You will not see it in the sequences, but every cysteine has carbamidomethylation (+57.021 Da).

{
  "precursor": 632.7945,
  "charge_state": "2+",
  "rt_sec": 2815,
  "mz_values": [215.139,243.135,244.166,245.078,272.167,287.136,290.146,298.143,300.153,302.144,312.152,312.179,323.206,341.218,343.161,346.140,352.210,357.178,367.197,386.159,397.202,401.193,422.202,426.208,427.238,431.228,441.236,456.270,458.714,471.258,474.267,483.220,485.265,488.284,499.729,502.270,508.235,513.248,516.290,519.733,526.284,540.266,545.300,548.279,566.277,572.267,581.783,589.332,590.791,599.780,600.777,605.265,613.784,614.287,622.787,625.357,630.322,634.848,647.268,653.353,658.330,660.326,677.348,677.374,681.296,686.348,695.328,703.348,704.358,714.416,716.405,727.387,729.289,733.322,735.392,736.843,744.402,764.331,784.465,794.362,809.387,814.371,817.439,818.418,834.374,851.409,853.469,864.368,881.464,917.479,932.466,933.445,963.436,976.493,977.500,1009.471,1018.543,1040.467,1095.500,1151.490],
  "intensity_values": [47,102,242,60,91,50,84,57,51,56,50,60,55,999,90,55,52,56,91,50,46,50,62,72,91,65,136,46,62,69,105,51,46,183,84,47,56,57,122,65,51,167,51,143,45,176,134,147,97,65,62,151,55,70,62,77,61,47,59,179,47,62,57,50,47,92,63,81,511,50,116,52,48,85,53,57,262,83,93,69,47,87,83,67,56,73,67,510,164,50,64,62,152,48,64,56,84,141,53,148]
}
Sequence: LGMVMQWEDR [very likely]
Chemical formula: C54H85N15O16S2 | Matched intensity: 12% | Bond coverage: 6 of 9 | Cleavage: one end was not made by the enzyme | Order not shown by the fragments: G2-M3, W7-E8, D9-R10
Ion assignments: 290.146: y2, 605.265: y4, 660.326: b6, 733.322: y5, 864.368: y6, 963.436: y7, 1151.490: y9

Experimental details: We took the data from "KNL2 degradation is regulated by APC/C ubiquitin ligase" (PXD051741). In terms of species, the sample is from Arabidopsis thaliana. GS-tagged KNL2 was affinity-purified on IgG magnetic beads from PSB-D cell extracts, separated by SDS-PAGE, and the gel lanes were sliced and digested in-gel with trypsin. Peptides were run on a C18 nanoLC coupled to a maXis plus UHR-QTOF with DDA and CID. Recorded for this sample: extract: IgG bead affinity purification, in-gel tryptic digest. Enzyme: trypsin. The peptides were measured on maXis.